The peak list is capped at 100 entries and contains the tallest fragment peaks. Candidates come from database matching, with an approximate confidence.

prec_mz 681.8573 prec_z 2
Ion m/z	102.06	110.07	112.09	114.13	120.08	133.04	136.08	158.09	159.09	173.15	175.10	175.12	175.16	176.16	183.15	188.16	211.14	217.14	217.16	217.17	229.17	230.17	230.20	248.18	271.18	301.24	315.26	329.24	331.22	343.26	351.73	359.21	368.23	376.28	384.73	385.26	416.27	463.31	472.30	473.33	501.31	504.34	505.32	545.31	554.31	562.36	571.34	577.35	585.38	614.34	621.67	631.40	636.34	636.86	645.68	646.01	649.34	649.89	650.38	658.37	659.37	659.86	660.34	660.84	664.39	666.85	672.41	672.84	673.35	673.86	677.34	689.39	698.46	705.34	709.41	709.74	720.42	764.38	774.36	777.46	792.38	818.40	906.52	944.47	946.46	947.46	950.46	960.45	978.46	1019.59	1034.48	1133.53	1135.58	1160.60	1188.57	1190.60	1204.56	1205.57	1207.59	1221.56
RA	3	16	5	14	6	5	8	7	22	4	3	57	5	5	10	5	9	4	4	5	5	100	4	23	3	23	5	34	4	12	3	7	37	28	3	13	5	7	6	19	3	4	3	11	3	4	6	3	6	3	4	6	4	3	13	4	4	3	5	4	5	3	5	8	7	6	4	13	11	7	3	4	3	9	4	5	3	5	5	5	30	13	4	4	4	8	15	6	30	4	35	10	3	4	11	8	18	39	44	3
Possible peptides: {"[+229.1629]-VSEC[+57.0215]SWPIR": "high, 99%"}
Chemical formula: C57[13C]4H96N15[15N]O17S | Protein match: Auxilin (Dnajc6, A0A8I6AMT9) | Position in protein: 180-188 | Species: Rattus norvegicus | Neutral mass: 1361.700 Da
Ions assigned: 175.12 is y1 | 385.26 is y3 | 571.34 is y4 | 658.37 is y5 | 818.40 is y6 | 1034.48 is y8 | 329.24 is b1 | 416.27 is b2 | 545.31 is b3 | 705.34 is b4 | 792.38 is b5 | 978.46 is b6 | 158.09 is y1-17 | 271.18 is y2-17 | 368.23 is y3-17 | 554.31 is y4-17 | 774.36 is b5-18 | 960.45 is b6-18 | 301.24 is a1 | 764.38 is a5 | 950.46 is a6 | 673.35 is precursor-17(2+) | 102.06 is imm. E | 112.09 is imm. R-17 | 133.04 is imm. C(cam) | 159.09 is imm. W | 230.17 is cleaved tag

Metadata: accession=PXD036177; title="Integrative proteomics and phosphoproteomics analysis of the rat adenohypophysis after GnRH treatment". Biological source: Rattus norvegicus. The sample: material: adenohypophysis; multiplexed conditions: negative control and GnRH (gonadorelin) treated. The protease used was trypsin. The fragmentation method was HCD, and the measurements were made on Q Exactive HF.